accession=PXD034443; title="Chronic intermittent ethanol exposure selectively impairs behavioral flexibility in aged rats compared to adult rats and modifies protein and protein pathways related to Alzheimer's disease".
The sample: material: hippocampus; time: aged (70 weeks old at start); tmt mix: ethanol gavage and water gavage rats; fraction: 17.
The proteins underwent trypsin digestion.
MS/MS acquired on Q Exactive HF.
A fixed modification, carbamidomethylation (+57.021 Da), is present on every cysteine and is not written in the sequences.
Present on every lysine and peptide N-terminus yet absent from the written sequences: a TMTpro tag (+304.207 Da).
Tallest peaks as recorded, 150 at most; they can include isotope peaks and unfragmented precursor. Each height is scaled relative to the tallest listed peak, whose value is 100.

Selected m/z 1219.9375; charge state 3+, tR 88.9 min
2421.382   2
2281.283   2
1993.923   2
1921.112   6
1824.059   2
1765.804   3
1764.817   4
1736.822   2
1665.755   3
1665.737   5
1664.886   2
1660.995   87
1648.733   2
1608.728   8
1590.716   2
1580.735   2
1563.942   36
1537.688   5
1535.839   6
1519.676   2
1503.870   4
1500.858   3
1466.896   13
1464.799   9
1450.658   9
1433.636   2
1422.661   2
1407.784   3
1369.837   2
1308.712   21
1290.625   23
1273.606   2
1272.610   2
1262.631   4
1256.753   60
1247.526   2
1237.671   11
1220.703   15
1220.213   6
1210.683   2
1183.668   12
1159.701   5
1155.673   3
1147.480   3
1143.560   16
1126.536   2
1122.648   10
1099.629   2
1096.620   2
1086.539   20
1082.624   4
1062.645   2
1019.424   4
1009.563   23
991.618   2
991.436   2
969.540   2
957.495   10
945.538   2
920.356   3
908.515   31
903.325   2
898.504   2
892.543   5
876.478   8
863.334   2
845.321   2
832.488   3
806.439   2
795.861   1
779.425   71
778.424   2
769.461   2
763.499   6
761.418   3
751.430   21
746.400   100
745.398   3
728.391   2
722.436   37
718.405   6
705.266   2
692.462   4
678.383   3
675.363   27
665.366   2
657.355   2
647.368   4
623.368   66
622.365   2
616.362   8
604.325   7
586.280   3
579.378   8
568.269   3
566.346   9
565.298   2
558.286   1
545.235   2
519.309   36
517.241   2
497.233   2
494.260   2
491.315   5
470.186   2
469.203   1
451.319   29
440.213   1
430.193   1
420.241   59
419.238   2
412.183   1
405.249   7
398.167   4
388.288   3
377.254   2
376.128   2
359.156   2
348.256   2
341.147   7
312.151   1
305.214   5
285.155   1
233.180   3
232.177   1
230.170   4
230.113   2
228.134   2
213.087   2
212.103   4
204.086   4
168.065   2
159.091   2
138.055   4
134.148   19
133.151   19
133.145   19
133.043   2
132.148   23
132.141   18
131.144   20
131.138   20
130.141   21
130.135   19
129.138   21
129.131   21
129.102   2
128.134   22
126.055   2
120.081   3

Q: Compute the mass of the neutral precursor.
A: 3656.791 Da. Working: subtract the proton mass 1.00728 from the m/z, then multiply by 3.

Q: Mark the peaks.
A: 451.319 y1, 566.346 y2, 623.368 y3, 722.436 y4, 908.515 y5, 1009.563 y6, 1122.648 y7, 1237.671 y8, 1308.712 y9, 1407.784 y10, 1464.799 y11, 1535.839 y12, 1664.886 y13, 420.241 b1, 604.325 b3, 675.363 b4, 746.400 b5, 957.495 b7, 1086.539 b8, 1143.560 b9, 1290.625 b10, 1450.658 b11, 1537.688 b12, 1608.728 b13, 1665.755 b14, 1764.817 b15, 1993.923 b17, 657.355 b4-H2O, 728.391 b5-H2O, 1126.536 b9-NH3, 1272.610 b10-H2O, 1433.636 b11-NH3, 1519.676 b12-H2O, 1590.716 b13-H2O, 1648.733 b14-NH3, 647.368 a4, 718.405 a5, 1262.631 a10, 1422.661 a11, 1580.735 a13, 1736.822 a15, 212.103 PN internal, 228.134 VQ internal, 230.113 QT internal, 285.155 GVQ internal, 341.147 PNE internal, 359.156 QTE internal, 376.128 CSAG internal, 398.167 PNEG internal, 412.183 APNE internal, 430.193 QTEA internal, 545.235 PNEGF internal, 705.266 PNEGFC internal, 120.081 imm F, 133.043 imm C(cam), 159.091 imm W, 305.214 cleaved tag, 128.134 reporter, 129.131 reporter, 129.138 reporter, 130.135 reporter, 130.141 reporter, 131.138 reporter, 131.144 reporter, 132.141 reporter, 132.148 reporter, 133.145 reporter, 133.151 reporter, 134.148 reporter, 1273.606 b10-H2O 13C

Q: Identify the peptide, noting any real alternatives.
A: DPSAAPNEGFCSAGVQTEAGVADLTWVGDK
Confidence: 99%